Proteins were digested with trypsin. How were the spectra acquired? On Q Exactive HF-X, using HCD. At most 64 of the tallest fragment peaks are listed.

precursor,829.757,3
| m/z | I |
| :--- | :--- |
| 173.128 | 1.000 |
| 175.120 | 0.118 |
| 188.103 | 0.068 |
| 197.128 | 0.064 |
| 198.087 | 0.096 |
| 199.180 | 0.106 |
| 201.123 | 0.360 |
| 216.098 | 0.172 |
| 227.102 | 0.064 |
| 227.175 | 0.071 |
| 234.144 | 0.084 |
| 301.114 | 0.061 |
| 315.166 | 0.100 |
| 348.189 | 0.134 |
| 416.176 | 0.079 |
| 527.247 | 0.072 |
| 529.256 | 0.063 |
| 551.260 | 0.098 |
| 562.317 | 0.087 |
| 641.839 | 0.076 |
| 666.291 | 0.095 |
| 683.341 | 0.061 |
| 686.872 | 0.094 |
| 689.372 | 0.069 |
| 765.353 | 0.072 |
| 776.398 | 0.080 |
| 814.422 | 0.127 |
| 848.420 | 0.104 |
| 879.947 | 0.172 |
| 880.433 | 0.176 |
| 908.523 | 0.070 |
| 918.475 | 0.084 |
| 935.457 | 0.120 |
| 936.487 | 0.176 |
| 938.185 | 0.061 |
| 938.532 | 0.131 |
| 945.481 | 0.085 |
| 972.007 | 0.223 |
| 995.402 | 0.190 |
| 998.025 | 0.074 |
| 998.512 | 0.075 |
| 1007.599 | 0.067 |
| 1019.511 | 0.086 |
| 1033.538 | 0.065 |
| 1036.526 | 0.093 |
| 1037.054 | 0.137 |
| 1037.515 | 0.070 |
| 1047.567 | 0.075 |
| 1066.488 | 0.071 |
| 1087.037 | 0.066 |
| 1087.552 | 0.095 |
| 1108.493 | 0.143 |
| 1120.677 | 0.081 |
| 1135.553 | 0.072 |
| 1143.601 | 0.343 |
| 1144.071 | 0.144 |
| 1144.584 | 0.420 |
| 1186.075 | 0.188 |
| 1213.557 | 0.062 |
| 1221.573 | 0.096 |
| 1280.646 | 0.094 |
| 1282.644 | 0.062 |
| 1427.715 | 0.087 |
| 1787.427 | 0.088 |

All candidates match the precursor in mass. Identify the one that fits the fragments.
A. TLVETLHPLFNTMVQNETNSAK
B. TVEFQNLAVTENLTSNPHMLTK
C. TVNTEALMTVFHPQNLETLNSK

C

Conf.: near certain
Peak assignments:
a(2): 173.128
int(NT-CO): 188.103
int(NT-H2O): 198.087
b(2): 201.123
int(NT): 216.098
y(2): 234.144
b(3): 315.166
y(3): 348.189
int(NTEA): 416.176
b(5)-H2O: 527.247
y(5): 562.317
b(14)-H2O^2: 776.398
y(14)^2: 814.422
y(15)^2: 879.947
y(8): 918.475
y(16)^2: 936.487
y(17)^2: 972.007
y(18)^2: 1036.526
y(19)^2: 1087.037
y(20)-NH3^2: 1135.553
y(10): 1143.601
y(20)^2: 1144.071
y(11): 1280.646
y(12): 1427.715